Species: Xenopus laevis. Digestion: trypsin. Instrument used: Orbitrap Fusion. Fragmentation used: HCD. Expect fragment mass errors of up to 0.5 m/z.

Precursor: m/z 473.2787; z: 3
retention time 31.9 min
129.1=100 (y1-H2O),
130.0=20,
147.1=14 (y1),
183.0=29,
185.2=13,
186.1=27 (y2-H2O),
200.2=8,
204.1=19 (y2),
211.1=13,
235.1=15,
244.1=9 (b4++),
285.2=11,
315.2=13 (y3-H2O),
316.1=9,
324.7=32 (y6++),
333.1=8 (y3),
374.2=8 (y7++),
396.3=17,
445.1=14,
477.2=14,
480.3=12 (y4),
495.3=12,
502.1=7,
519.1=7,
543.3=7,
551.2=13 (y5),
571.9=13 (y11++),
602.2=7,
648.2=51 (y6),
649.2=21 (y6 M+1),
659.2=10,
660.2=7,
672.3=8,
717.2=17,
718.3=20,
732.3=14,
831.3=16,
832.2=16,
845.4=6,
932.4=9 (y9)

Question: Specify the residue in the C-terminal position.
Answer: Lysine (K)

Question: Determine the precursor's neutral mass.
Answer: 1416.814 Da [(m/z − 1.00728) × 3].

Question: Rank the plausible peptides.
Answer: KFPLGKVPAFEGK
Probability: 0.99

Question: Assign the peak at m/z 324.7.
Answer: For m/z 324.7, the assignment is y6++: the last 6 residues (PAFEGK), charge 2+.

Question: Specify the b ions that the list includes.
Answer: b4.

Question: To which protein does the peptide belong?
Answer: Elongation factor 1-gamma-A (eef1g-a, P26642), residues 52 to 64 (other genes whose proteins hold it: 2).

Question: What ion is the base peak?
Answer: The ion observed at m/z 129.1 is y1-H2O. It represents the last residue (K), charge 1+ after loss of water.